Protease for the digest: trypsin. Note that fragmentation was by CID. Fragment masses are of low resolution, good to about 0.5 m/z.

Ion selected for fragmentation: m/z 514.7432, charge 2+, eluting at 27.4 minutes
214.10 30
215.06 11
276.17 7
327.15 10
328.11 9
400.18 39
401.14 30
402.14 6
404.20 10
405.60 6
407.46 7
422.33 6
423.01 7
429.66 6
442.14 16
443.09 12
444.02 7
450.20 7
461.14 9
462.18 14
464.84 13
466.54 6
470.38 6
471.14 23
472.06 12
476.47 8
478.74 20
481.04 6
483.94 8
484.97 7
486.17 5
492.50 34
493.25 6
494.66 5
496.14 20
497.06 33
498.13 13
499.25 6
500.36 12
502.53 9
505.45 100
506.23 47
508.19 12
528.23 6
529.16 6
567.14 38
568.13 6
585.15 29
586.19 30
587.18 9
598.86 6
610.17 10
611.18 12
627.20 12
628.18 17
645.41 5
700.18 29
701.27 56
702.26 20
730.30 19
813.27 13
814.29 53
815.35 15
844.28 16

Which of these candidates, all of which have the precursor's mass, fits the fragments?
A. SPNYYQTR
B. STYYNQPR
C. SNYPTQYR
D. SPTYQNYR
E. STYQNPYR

A, which is SPNYYQTR.

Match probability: 99%
Fragment matches:
| m/z | ion |
|---|---|
| 276.17 | y2 |
| 404.20 | y3 |
| 462.18 | b4 |
| 471.14 | y7++ |
| 505.45 | p-H2O++ |
| 567.14 | y4 |
| 568.13 | y4 isotope |
| 730.30 | y5 |
| 844.28 | y6 |